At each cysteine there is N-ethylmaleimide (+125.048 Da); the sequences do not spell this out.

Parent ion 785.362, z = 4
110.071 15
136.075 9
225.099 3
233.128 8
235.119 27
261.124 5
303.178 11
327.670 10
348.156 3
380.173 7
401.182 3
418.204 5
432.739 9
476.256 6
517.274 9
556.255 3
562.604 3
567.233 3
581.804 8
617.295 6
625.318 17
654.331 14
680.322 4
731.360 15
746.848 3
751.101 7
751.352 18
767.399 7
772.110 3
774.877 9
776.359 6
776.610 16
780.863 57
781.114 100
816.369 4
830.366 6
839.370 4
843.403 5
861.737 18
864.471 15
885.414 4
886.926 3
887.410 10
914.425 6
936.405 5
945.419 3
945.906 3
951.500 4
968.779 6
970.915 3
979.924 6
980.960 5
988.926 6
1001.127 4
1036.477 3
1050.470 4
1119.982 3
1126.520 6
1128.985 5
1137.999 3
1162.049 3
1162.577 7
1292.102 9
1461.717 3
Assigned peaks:
- imm H, 110.071
- imm Y, 136.075
- internal-SH, 225.099
- internal-PY-28, 233.128
- b2, 235.119
- internal-PY, 261.124
- y3, 303.178
- y6^2, 327.670
- internal-PYS, 348.156
- b3-18, 380.173
- y4-17, 401.182
- y4, 418.204
- y8^2, 432.739
- y9^2, 476.256
- y5, 517.274
- b5, 556.255
- y16^3, 562.604
- y11^2, 581.804
- y12^2, 625.318
- y6, 654.331
- y14^2, 731.360
- y28^4, 751.101
- y21^3, 751.352
- y15^2, 774.877
- p-18^4, 780.863
- p-17^4, 781.114
- b7, 816.369
- b15-18^2, 830.366
- b15^2, 839.370
- y16^2, 843.403
- y24^3, 861.737
- y8, 864.471
- y25^3, 885.414
- y17^2, 886.926
- b8, 887.410
- y26^3, 914.425
- b17-18^2, 936.405
- b17^2, 945.419
- y9, 951.500
- y27^3, 968.779
- b18-18^2, 979.924
- y19^2, 980.960
- b18^2, 988.926
- y28^3, 1001.127
- y20-17^2, 1036.477
- b9, 1050.470
- y21^2, 1126.520
- b21-18^2, 1128.985
- b21^2, 1137.999
- y22^2, 1162.049
- y24^2, 1292.102
- y14, 1461.717
Ranking: {"HPYSAPYAYQSTSHSPDSPNSPIHVDGAR": "confident"}
Explained intensity: 89%; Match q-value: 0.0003; Precursor neutral mass: 3137.419 Da

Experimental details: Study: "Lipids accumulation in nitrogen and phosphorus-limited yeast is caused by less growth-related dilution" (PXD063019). The study's record names Yarrowia lipolytica and Rhodotorula toruloides. Sample conditions: strain: IFO0880; material: cells; method: label-free data-dependent acquisition, Orbitrap Fusion Lumos. The digestion used trypsin. Fragmented by HCD.